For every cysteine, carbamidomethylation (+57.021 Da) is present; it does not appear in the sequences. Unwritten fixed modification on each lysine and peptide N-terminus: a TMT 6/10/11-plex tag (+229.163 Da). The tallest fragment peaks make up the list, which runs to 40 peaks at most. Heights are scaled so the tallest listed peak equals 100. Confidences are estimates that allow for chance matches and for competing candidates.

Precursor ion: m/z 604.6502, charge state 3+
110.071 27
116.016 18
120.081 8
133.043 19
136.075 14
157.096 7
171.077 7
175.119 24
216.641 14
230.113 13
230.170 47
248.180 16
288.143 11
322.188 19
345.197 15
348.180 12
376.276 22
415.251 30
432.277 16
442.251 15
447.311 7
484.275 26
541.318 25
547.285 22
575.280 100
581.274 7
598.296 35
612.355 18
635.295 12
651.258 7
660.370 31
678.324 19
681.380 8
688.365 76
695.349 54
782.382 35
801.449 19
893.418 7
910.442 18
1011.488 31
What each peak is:
mz,ion
575.280,b(3)
688.365,b(4)
695.349,y(5)
230.170,intact tag
782.382,y(6)
598.296,y(4)
660.370,a(4)
1011.488,y(8)
415.251,b(2)
175.119,y(1)
547.285,a(3)
133.043,immonium C(cam)
678.324,y(5)-NH3
801.449,b(5)
910.442,y(7)
136.075,immonium Y
230.113,TQ internal
348.180,y(5)++
893.418,y(7)-NH3
581.274,y(4)-NH3
Peptide candidates:
- GQCLITQSPPYYR [confident, 99%]
Matched intensity: 67%
Bond coverage: 9 of 12
Organism: Homo sapiens
Measured neutral mass: 1810.929 Da

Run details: The sample was prepared from Homo sapiens. Conditions of this sample: material: vitreous humor. The enzyme used for digestion was trypsin. MS2 spectra: HCD, acquired on Orbitrap Exploris 480.